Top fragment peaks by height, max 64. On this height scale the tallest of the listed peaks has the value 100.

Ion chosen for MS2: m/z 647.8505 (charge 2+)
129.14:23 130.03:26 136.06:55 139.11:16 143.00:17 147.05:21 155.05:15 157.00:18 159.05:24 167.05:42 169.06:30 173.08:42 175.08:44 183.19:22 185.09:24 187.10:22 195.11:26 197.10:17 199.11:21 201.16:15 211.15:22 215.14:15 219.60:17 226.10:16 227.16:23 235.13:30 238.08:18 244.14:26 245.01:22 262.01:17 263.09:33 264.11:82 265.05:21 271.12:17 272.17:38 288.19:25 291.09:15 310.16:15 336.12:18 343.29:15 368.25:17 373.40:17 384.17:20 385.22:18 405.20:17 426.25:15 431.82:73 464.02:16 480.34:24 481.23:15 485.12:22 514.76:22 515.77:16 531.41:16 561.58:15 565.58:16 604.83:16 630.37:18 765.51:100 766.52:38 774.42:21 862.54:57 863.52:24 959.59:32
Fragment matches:
175.08,y1
288.19,y2
385.22,y3
765.51,y7
862.54,y8
431.82,y8^2
959.59,y9
169.06,b2
336.12,b3
271.12,y2-NH3
368.25,y3-NH3
238.08,b3-H3PO4
405.20,a4
480.34,y4-H2O or y9^2
766.52,y7 isotope
863.52,y8 isotope
Putative IDs:
1. APS(+79.97)PPPLGLPLR: 99%
Modified residues: phosphorylation on S3 | Calculated mass: 1293.6846 Da | Mass error: +1.4 ppm | Matched intensity: 33% | Cleavages seen: 7 of 11 | Measured neutral mass: 1293.686 Da | Order not fixed by the main ion series: A1-P2, P6-L9

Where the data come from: The analysed material came from Mus musculus. What were the spectra measured on? Orbitrap Fusion Lumos. Fragment masses are of low resolution, good to about 0.5 m/z.